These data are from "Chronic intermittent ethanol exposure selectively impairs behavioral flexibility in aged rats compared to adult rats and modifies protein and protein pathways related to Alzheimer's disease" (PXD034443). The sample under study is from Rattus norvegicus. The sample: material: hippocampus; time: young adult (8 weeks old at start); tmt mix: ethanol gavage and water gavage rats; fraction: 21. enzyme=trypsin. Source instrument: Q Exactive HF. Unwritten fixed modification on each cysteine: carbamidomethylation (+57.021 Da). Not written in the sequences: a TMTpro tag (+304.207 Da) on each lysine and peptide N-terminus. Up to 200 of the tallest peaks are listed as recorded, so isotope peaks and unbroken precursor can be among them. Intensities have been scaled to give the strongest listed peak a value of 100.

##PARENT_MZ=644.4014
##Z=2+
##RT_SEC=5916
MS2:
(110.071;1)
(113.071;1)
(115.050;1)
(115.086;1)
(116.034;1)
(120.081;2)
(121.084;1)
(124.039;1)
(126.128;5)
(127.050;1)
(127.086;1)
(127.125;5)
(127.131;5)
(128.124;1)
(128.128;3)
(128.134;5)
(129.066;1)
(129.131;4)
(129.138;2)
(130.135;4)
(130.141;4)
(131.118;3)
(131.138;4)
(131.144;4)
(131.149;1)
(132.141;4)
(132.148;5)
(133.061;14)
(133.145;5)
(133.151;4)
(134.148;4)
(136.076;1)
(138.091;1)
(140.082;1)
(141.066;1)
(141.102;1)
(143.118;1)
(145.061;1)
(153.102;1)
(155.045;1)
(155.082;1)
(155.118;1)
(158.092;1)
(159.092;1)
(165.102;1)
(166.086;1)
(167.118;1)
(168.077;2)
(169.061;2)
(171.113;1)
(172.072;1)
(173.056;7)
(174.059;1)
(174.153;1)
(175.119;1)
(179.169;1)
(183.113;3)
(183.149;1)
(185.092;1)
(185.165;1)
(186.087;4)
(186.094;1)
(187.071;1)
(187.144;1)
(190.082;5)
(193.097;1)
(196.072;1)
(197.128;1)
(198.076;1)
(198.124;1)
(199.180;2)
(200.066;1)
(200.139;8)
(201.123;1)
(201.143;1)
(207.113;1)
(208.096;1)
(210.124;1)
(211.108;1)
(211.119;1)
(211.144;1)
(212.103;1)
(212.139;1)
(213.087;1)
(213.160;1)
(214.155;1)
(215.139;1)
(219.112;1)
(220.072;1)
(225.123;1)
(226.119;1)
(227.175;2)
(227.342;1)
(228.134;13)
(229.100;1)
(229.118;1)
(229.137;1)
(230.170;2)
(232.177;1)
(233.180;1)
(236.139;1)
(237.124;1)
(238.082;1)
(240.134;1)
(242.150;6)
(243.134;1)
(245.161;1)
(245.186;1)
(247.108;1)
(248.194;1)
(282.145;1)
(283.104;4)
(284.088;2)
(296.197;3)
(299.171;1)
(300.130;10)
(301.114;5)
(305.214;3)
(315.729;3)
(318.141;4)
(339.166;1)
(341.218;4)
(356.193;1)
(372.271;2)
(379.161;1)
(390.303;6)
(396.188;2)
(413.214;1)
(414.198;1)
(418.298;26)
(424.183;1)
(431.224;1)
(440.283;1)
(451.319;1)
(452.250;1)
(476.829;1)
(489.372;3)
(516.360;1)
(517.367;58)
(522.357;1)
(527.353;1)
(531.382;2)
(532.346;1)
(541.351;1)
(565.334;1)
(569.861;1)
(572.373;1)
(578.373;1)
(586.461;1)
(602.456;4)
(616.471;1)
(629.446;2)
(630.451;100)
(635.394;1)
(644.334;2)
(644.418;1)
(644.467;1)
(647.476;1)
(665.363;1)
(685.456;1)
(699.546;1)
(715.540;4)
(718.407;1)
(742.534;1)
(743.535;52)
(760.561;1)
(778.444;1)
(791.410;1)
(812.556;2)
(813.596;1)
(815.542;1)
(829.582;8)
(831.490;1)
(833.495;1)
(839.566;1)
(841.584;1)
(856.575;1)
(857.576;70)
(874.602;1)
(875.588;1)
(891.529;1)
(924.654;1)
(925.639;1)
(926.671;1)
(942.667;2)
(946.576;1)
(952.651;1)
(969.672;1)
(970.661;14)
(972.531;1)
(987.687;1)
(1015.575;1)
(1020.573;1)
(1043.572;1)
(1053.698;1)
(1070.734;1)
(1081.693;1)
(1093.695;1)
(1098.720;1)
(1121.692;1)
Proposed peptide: LVLLNLQGN
Confidence: very high, 99%
Modified residues: only the fixed ones
Elemental formula: C52[13C]7H103N13[15N]2O16
Monoisotopic mass: 1286.7883 Da
Bonds covered: 7 of 8
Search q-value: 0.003
Measured neutral mass: 1286.788 Da
Residues the ladder does not order: G8-N9
Peak assignments: 190.082 y2, 318.141 y3, 431.224 y4, 418.298 b1, 517.367 b2, 630.451 b3, 743.535 b4, 857.576 b5, 970.661 b6, 1098.720 b7, 115.050 y1-H2O, 116.034 y1-NH3, 172.072 y2-H2O, 173.056 y2-NH3, 300.130 y3-H2O, 301.114 y3-NH3, 413.214 y4-H2O, 414.198 y4-NH3, 839.566 b5-H2O, 952.651 b6-H2O, 1081.693 b7-NH3, 390.303 a1, 489.372 a2, 602.456 a3, 715.540 a4, 829.582 a5, 942.667 a6, 635.394 prec-H2O^2+, 158.092 int QG-CO, 185.165 int VL-CO, 186.087 int QG, 199.180 int LL-CO, 200.139 int LN-CO, 213.160 int VL, 214.155 int LQ-CO, 227.175 int LL, 228.134 int LN, 242.150 int LQ, 299.171 int LQG, 341.218 int LLN, 356.193 int NLQ, 440.283 int VLLN, 305.214 tag ion, 126.128 reporter ion, 127.125 reporter ion, 127.131 reporter ion, 128.124 reporter ion, 128.128 reporter ion, 128.134 reporter ion, 129.131 reporter ion, 129.138 reporter ion, 130.135 reporter ion, 130.141 reporter ion, 131.138 reporter ion, 131.144 reporter ion, 131.149 reporter ion, 132.141 reporter ion, 132.148 reporter ion, 133.145 reporter ion, 133.151 reporter ion, 134.148 reporter ion, 174.059 y2-NH3 M+1, 201.143 int LN-CO M+1, 229.137 int LN M+1